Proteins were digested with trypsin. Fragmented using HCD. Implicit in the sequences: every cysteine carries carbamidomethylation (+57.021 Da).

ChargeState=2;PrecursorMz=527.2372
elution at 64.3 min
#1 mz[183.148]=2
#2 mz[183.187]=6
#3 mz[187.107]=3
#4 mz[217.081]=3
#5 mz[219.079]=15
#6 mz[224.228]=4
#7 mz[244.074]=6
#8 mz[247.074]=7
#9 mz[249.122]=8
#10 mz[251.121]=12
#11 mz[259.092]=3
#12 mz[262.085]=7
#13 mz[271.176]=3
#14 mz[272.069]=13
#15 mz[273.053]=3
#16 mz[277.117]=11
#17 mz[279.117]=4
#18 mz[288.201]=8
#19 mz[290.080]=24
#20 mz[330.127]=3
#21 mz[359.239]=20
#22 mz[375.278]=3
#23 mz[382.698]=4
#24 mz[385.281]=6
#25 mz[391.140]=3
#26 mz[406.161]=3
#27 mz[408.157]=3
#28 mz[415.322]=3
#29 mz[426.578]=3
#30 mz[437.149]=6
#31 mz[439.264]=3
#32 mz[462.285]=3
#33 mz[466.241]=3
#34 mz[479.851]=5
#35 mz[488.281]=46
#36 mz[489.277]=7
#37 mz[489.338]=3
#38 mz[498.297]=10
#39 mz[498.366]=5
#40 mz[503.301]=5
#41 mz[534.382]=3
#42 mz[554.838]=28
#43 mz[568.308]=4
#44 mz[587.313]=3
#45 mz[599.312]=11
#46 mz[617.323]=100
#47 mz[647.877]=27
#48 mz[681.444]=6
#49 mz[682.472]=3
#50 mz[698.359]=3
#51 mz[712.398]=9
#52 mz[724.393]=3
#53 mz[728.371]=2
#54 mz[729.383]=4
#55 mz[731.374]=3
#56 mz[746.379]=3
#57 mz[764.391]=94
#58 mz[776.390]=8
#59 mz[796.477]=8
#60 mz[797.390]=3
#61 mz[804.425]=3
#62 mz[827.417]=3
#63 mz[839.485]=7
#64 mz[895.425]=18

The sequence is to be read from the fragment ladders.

For the precursor at m/z 527.2372 in charge state 2+, the neutral mass is 1052.460 Da.

The y series is read from the C-terminus and starts from water plus a proton (19.018):
y2 288.201: +269.183 = a gap that could be L/I + R
y3 359.239: +71.038 = A
y4 488.281: +129.042 = E
y5 617.323: +129.042 = E
y6 764.391: +147.068 = F
y7 895.425: +131.034 = M
Step from the final y ion to the whole peptide (MH+): 158.04 = D with the terminal +43.01

b series, read from the N-terminus, beginning at a proton (1.007):
b2 290.080: +289.073 = a gap that could be C(+57.02) + E
b3 437.149: +147.069 = F

That gives [Carbamyl]-DMFEEA{269.183}; these steps do not settle the rest.

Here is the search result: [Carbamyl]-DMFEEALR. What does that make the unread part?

- LR: calculated 269.185, observed 269.183
Whole peptide: calculated 1052.460 Da, measured 1052.460.

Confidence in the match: 99%
Interpreted peaks:
  249.12 FE-CO internal
  251.12 MF-CO internal
  259.09 EE internal
  262.09 a2
  271.18 y2-NH3
  272.07 b2-H2O
  277.12 FE internal
  279.12 MF internal
  288.20 y2
  290.08 b2
  330.13 EEA internal
  359.24 y3
  382.70 y6++
  406.16 FEE internal
  408.16 MFE internal
  437.15 b3
  488.28 y4
  599.31 y5-H2O
  617.32 y5
  746.38 y6-H2O
  764.39 y6
  895.43 y7